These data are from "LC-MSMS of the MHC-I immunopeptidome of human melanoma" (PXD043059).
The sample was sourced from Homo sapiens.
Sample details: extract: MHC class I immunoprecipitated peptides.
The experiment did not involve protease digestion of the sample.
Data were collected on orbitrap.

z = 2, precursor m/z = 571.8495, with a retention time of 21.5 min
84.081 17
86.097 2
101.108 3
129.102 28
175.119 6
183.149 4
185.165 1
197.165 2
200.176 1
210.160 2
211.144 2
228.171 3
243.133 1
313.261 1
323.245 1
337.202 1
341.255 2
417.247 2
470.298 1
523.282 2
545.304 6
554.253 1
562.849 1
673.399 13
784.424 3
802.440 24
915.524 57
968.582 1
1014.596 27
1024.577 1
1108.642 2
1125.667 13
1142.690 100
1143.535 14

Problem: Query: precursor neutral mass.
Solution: Neutral mass = 2 × (m/z − 1.00728) = 1141.684 Da.

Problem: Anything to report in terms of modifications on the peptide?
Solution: Nope.

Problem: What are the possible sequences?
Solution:
#1 KVIEKQLER (prob. 0.99)

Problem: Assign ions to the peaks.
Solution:
1142.690  parent
915.524  y7
1014.596  y8
802.440  y6
84.081  K-NH3 immonium
673.399  y5
175.119  y1
545.304  y4
228.171  b2
101.108  a1
86.097  L/I immonium
341.255  b3
211.144  b2-NH3
417.247  y3
210.160  b2-H2O
470.298  b4
323.245  b3-H2O
243.133  int IE
337.202  y5²⁺
200.176  a2
562.849  parent-H2O²⁺
313.261  a3
968.582  b8

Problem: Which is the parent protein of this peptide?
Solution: STING ER exit protein (STEEP1, Q9H5V9), residues 183 to 191.

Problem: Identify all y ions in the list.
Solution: y1, y3, y4, y5, y6, y7 and y8.